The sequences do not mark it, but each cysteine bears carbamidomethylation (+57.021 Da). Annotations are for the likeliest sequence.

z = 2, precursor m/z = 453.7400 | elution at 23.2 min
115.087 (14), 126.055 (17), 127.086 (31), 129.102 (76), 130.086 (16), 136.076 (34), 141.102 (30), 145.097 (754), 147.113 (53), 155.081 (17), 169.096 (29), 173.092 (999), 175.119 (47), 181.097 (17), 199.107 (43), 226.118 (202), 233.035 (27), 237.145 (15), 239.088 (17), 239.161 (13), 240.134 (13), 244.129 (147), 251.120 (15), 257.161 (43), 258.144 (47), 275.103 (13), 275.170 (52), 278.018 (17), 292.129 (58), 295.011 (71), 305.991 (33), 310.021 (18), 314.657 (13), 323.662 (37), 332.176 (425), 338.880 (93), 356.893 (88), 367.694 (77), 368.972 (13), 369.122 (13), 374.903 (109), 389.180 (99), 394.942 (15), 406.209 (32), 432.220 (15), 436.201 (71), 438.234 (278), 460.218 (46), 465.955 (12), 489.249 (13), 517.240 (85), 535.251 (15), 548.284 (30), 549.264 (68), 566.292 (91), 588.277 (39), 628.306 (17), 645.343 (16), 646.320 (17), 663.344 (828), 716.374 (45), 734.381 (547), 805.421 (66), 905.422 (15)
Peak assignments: y1+ at 147.11 | y2+ at 275.17 | y3+ at 438.23 | y4+ at 566.29 | y5+ at 663.34 | y5++ at 332.18 | y6+ at 734.38 | y6++ at 367.69 | y7+ at 805.42 | b2+ at 173.09 | b3+ at 244.13 | y1-H2O+ at 129.10 | y1-NH3+ at 130.09 | y2-H2O+ at 257.16 | y2-NH3+ at 258.14 | y4-H2O+ at 548.28 | y4-NH3+ at 549.26 | y5-NH3+ at 646.32 | y5-NH3++ at 323.66 | b2-H2O+ at 155.08 | b3-H2O+ at 226.12 | a2+ at 145.10 | internal AP-CO at 141.10 | internal AP at 169.10 | internal AAP at 240.13 | internal QY at 292.13 | internal PQY at 389.18 | internal APQY at 460.22 | internal PQYQ at 517.24 | immonium Y at 136.08
Best candidate: TAAPQYQK - fairly confident
Mods: none
Molecular formula: C40H63N11O13
Theoretical neutral mass: 905.4607 Da
Explained intensity: 83%
From protein: N-acetylglucosamine-6-sulfatase (GNS, P15586)
Species: Homo sapiens
Measured neutral mass: 905.465 Da
Residues the ladder does not order: none

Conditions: Sample organism: Homo sapiens. Fragmentation used: HCD.